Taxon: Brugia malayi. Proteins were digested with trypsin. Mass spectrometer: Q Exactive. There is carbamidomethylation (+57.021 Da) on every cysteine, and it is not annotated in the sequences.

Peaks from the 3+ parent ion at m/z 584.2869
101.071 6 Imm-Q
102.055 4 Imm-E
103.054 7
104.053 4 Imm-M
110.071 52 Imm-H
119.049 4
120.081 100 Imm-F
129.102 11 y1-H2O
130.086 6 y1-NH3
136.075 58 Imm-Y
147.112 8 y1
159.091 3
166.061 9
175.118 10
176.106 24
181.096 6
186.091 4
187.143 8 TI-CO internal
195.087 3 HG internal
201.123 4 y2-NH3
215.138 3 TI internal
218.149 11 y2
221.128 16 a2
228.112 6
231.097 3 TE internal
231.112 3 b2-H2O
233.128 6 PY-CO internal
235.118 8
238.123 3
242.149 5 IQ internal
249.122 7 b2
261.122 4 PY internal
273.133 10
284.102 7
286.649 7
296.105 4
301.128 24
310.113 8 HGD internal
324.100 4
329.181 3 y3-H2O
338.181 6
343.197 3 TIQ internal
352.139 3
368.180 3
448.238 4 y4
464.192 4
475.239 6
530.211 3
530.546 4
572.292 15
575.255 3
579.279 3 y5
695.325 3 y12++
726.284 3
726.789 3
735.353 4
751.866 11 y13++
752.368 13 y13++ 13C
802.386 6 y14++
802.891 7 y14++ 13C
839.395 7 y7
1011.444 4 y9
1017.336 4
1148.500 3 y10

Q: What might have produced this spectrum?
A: FTIQLHGDPYMTEAK 99%
Probable co-eluting peptide: YHYCYDDYPHYR [z=3] - 175.118: y1; 301.128: b2; 338.181: y2; 464.192: b3; 475.239: y3; 572.292: y4; 735.353: y5; 1017.336: b7